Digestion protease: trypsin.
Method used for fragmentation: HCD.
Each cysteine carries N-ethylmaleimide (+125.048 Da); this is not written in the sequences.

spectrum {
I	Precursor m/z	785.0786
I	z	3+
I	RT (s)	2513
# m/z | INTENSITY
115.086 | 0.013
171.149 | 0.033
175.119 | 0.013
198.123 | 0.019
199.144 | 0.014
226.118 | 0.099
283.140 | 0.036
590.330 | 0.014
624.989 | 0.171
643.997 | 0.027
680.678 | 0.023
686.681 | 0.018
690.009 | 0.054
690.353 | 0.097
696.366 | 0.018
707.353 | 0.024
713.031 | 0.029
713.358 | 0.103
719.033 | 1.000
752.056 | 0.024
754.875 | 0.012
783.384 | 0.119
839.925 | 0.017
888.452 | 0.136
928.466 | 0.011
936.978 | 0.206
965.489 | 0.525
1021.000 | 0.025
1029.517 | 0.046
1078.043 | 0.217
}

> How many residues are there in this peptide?
The peptide has 22 residues.

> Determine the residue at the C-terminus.
It is arginine (R).

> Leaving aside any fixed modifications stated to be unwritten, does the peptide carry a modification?
Modifications to report: none.

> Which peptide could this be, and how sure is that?
VVPQGPPIGEPSSQQRPPTPER
Conf.: very high

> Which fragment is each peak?
- a2, 171.149
- y1, 175.119
- internal-PQ-CO, 198.123
- b2, 199.144
- internal-PQ, 226.118
- internal-PQG, 283.140
- internal-PQGPPI, 590.330
- y19^3, 686.681
- y12^2, 690.353
- y6, 696.366
- y20^3, 719.033
- y21^3, 752.056
- y13^2, 754.875
- y14^2, 783.384
- y15^2, 839.925
- y16^2, 888.452
- y17-NH3^2, 928.466
- y17^2, 936.978
- y18^2, 965.489
- y19-NH3^2, 1021.000
- y19^2, 1029.517
- y20^2, 1078.043